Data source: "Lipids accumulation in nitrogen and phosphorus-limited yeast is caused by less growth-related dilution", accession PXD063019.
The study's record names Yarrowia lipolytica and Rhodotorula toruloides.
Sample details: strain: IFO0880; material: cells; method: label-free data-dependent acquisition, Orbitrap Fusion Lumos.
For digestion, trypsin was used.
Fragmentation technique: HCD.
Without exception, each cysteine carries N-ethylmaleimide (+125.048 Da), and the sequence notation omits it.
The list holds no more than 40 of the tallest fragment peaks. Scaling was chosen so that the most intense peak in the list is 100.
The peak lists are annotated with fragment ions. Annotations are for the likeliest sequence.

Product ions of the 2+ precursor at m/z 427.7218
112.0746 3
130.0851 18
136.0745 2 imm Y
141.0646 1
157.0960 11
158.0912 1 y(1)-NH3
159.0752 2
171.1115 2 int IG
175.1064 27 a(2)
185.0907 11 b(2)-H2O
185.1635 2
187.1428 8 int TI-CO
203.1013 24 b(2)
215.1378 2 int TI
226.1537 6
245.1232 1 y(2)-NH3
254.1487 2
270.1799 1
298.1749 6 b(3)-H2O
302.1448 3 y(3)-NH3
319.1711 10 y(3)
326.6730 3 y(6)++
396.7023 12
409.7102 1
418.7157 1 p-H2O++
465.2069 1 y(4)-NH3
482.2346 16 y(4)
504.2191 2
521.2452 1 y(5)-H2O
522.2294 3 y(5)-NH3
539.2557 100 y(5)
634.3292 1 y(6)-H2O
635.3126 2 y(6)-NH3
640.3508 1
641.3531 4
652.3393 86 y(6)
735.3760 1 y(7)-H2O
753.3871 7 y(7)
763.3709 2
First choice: TTIGYGSR
Reliability: 0.99
Elemental formula: C36H59N11O13
Calculated monoisotopic mass: 853.4294 Da
Precursor mass error: -0.4 ppm
Share of listed intensity explained: 83%
Backbone bonds with an ion: 5 of 7
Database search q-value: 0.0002